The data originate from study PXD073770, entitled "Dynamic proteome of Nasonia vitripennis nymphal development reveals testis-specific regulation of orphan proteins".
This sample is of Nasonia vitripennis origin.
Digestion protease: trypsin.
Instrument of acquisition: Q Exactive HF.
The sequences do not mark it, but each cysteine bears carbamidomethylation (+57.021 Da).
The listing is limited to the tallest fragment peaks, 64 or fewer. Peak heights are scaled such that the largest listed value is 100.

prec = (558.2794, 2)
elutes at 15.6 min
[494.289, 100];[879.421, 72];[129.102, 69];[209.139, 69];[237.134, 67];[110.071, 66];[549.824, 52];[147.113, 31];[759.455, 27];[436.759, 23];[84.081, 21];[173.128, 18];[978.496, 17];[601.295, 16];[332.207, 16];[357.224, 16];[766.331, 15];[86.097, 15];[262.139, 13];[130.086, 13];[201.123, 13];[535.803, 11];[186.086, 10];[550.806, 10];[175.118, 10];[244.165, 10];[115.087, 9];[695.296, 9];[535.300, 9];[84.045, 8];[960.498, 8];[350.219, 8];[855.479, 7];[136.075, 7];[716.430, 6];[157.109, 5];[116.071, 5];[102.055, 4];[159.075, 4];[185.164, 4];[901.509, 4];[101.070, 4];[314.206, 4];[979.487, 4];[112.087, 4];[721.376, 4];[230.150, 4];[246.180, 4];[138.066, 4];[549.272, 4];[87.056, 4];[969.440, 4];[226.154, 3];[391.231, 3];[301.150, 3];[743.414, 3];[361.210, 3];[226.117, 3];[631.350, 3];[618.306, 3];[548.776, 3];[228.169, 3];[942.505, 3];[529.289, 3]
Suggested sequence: HVLASCSVDK (prob. 99%)
Mods: only the fixed ones; Formula: C46H78N14O16S; Theoretical neutral mass: 1114.5441 Da; Error: +0.1 ppm; Bond coverage: 7 of 9; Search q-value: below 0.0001; Stretches of unproven order: S5-S7
Interpreted peaks: immonium K-NH3 84.081; immonium L/I 86.097; immonium H 110.071; y1-H2O 129.102; y1-NH3 130.086; y1 147.113; internal AS 159.075; a2 209.139; b2 237.134; y2 262.139; b3-H2O 332.207; b3 350.219; y3 361.210; p-H2O++ 549.272; y6 695.296; y7 766.331; y8 879.421; y9-H2O 960.498; b9 969.440; y9 978.496